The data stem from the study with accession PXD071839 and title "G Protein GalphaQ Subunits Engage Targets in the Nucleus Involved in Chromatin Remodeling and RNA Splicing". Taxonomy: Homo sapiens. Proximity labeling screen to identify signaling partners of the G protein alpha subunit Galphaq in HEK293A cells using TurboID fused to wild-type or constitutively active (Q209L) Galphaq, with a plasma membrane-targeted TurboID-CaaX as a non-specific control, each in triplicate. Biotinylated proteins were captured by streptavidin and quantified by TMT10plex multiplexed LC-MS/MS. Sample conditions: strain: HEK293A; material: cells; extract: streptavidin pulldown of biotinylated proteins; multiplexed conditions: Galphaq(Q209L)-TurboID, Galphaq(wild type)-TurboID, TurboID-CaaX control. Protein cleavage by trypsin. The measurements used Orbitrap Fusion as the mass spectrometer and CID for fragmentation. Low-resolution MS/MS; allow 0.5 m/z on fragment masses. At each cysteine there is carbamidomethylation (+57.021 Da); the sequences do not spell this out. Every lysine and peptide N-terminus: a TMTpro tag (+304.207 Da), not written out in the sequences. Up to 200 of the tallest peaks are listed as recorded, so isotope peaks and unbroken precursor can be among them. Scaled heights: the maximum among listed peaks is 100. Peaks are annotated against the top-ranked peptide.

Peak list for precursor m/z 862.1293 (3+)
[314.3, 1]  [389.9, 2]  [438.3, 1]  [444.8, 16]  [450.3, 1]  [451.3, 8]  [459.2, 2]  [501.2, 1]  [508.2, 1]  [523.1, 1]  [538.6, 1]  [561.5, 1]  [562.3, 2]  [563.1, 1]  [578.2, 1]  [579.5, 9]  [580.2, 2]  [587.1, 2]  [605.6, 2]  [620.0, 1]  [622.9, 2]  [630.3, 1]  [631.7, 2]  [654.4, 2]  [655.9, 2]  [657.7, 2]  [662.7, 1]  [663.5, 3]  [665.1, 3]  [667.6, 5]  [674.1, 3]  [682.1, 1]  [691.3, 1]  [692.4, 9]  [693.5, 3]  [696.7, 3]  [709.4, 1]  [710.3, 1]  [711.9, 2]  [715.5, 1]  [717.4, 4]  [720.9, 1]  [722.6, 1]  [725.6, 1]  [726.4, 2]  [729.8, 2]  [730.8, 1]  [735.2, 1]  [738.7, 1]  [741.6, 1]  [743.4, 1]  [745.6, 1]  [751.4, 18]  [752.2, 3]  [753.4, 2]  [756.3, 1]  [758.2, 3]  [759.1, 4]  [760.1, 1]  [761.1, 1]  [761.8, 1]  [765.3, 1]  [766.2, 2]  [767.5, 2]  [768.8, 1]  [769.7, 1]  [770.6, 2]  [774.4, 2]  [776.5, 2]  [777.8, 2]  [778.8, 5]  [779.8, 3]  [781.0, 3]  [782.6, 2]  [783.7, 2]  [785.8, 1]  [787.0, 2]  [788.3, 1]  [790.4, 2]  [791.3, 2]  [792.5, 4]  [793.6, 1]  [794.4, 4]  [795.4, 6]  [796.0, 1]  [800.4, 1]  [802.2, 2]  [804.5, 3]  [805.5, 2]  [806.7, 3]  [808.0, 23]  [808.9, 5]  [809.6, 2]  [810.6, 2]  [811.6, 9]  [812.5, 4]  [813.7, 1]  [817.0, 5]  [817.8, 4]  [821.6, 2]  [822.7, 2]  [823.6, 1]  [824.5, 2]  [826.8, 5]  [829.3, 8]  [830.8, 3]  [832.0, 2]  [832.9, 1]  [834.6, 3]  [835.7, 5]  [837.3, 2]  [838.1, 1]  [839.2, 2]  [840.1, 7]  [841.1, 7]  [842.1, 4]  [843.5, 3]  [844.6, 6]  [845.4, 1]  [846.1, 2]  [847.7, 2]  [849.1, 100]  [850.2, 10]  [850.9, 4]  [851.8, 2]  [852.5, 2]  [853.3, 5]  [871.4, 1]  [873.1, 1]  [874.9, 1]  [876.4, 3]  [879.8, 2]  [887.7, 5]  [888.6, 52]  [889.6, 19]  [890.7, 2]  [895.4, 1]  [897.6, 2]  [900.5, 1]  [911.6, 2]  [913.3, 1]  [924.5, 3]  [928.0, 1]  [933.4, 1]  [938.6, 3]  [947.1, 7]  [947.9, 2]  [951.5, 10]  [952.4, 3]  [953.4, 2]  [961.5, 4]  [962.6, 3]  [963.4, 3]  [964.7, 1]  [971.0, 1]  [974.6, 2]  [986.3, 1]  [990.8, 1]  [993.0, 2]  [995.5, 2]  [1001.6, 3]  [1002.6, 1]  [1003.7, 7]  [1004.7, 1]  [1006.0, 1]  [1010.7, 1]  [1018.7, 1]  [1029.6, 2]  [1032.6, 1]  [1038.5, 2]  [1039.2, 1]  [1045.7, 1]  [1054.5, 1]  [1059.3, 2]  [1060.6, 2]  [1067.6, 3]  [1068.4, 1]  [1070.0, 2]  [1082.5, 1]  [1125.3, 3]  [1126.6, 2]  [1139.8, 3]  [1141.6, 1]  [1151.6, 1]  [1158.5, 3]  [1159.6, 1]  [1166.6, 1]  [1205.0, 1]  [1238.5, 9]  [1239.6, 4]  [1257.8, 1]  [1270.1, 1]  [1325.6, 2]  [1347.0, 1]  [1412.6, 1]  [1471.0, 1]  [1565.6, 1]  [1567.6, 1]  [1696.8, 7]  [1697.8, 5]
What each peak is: 444.8 = y5^2 | 451.3 = y1 | 579.5 = y2 | 674.1 = y10^2 | 692.4 = y3 | 693.5 = y3 M+1 | 792.5 = b13^2 | 794.4 = b5 | 849.1 = b14^2 | 888.6 = y5 | 889.6 = y5 M+1 | 897.6 = b15^2 | 947.1 = b16^2 | 1001.6 = y6 | 1002.6 = y6 M+1 | 1003.7 = b17^2 | 1067.6 = b18^2 | 1238.5 = b9 | 1239.6 = b9 M+1 | 1325.6 = b10 | 1696.8 = b14 | 1697.8 = b14 M+1
Call: SSEDATDDISSGNIPVLQK (99%)
Modifications: only the fixed ones
Elemental formula: C97[13C]14H184N24[15N]4O41
Mass error: +5.3 ppm
Bond coverage: 9 of 18
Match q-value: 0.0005
Protein: E3 ubiquitin-protein ligase MIB1 (MIB1, Q86YT6)
Organism: Homo sapiens
Precursor neutral mass: 2583.366 Da
Residues the ladder does not order: S1-A5, T6-I9, S11-N13